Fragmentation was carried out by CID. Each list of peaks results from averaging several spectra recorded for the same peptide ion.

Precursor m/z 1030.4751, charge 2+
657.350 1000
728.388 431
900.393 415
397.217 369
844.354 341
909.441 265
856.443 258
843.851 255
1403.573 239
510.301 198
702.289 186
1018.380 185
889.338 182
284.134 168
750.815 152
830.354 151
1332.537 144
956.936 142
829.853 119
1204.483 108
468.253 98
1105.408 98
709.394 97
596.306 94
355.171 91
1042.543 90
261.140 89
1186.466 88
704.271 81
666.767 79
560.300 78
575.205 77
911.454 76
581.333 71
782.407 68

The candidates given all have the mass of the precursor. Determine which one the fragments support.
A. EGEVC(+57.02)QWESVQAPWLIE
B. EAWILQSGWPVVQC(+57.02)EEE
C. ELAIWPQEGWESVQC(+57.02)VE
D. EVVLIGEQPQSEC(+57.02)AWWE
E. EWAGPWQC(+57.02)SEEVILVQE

A, sequence EGEVC(+57.02)QWESVQAPWLIE.

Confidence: 0.98
Ions assigned:
261.140,y(2)
560.300,y(4)
657.350,y(5)
728.388,y(6)
856.443,y(7)
1042.543,y(9)
575.205,b(5)
889.338,b(7)
1018.380,b(8)
1105.408,b(9)
1204.483,b(10)
1332.537,b(11)
1403.573,b(12)
1186.466,b(10)-H2O
284.134,internal-PW
355.171,internal-APW
397.217,internal-PWL
468.253,internal-APWL
510.301,internal-PWLI